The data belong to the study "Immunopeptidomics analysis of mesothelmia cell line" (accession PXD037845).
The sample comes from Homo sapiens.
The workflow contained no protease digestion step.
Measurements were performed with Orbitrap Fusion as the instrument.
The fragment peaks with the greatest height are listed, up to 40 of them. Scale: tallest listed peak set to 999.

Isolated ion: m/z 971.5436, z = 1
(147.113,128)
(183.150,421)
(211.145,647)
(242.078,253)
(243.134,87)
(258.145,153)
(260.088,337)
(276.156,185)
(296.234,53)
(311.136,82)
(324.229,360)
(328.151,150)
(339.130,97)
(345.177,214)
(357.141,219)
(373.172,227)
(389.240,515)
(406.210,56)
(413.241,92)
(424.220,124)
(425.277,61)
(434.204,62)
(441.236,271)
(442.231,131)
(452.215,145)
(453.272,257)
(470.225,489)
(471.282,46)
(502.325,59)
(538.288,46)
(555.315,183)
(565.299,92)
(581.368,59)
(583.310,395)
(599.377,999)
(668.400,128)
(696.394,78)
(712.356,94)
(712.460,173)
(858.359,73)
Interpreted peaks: 147.113 -> y1, 183.150 -> internal-LP-CO, 211.145 -> internal-LP, 243.134 -> internal-IE, 258.145 -> y2-H2O, 260.088 -> b3, 276.156 -> y2, 324.229 -> internal-LPI, 345.177 -> a4, 373.172 -> b4, 389.240 -> y3, 442.231 -> a5, 452.215 -> b5-H2O, 453.272 -> internal-PIIE, 470.225 -> b5, 502.325 -> y4, 555.315 -> a6, 565.299 -> b6-H2O, 581.368 -> y5-H2O, 583.310 -> b6, 599.377 -> y5, 668.400 -> a7, 696.394 -> b7, 712.460 -> y6
Best candidate: GSDLPIIEK
Probability correct: 0.99
PTMs: none; Formula: C43H74N10O15; Cleavages seen: 6 of 8; Organism: Homo sapiens; Observed mass: 970.536 Da; Stretches of unproven order: G1-D3